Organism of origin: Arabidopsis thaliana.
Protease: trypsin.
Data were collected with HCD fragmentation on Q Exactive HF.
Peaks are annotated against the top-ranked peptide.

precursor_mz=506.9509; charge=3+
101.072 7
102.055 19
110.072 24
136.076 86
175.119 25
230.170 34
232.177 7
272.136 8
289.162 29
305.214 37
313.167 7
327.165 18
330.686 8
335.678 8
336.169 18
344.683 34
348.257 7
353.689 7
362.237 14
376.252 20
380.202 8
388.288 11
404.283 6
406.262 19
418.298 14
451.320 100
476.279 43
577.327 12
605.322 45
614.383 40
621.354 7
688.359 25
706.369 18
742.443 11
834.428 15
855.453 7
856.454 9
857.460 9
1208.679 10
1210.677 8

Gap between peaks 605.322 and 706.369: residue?
Peak-to-peak difference 101.047; matches threonine (T), residue mass 101.048.

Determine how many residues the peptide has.
A total of 9 residues.

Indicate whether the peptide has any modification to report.
Yes, the peptide has a TMTpro tag on the N-terminus and a TMTpro tag on K9.

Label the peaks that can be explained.
y1: 451.32
y2: 614.38
y4: 742.44
b1: 362.24
b2: 476.28
b3: 605.32
b4: 706.37
b6: 834.43
b4-H2O: 688.36
a3: 577.33
Imm-E: 102.06
Imm-Y: 136.08
whole tag: 305.21

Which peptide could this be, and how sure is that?
1) (tmtpro)-GNETAGAYK(tmtpro) | 99%

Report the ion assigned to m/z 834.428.
The peak at m/z 834.428 is the ion b6, which here means the first 6 residues (GNETAG), charge 1+.

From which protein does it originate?
Transketolase-1, chloroplastic (TKL-1, Q8RWV0), residues 574 to 582; it is shared, with other genes numbering 5.

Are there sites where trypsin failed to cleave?
It has none.